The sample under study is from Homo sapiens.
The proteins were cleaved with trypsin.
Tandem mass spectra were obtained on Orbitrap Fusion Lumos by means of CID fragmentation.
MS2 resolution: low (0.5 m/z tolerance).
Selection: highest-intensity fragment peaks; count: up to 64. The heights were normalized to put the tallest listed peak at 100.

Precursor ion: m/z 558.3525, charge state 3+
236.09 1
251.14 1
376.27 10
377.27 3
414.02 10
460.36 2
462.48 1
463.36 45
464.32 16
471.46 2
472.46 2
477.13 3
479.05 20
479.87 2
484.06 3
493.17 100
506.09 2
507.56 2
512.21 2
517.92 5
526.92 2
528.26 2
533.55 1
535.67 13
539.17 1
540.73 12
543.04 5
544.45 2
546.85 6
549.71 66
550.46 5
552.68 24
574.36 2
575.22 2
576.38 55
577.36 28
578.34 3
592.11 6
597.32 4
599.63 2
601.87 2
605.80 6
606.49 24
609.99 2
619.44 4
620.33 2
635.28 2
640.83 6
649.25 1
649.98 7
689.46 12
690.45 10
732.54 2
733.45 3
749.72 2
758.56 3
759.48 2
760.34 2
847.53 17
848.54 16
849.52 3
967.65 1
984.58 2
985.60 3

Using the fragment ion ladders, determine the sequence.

Precursor (3+) at m/z 558.3525: neutral mass 1672.036 Da.

Beginning at water plus a proton (19.018), read the y ions from the C-terminus:
y1 376.27: +357.25 = K(+229.16)
y2 463.36: +87.09 = S
y3 576.38: +113.02 = L/I
y4 689.46: +113.08 = L/I
Delta mass, final y ion to intact peptide (MH+): 983.58 = a gap (residues unknown)

From the N-terminus, the b series, with one proton (1.007) as its origin:
b ion 619.44: +618.43 = a gap (residues unknown)
b ion 732.54: +113.10 = L/I
b ion 847.53: +114.99 = D
b ion 984.58: +137.05 = H

Reading, N- to C-terminus: (618.43 Da)LDHLLSK[TMT6plex] (unresolved stretches are given as masses). Mass does not tell L from I, so L stands for either.

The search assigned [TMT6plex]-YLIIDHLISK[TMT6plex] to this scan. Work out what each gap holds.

[TMT6plex]-YLI weighs 618.394, for the gap of 618.43.
Peptide mass: 1672.033 Da (calculated).

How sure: confident, 99%
Annotation:
mz,ion
376.27,y1
377.27,y1 iso1
414.02,y5++
463.36,y2
464.32,y2 iso1
493.17,b6++
549.71,b7++
552.68,precursor-H2O+++
576.38,y3
605.80,b8++
619.44,b3
620.33,b3 iso1
689.46,y4
732.54,b4
847.53,b5
984.58,b6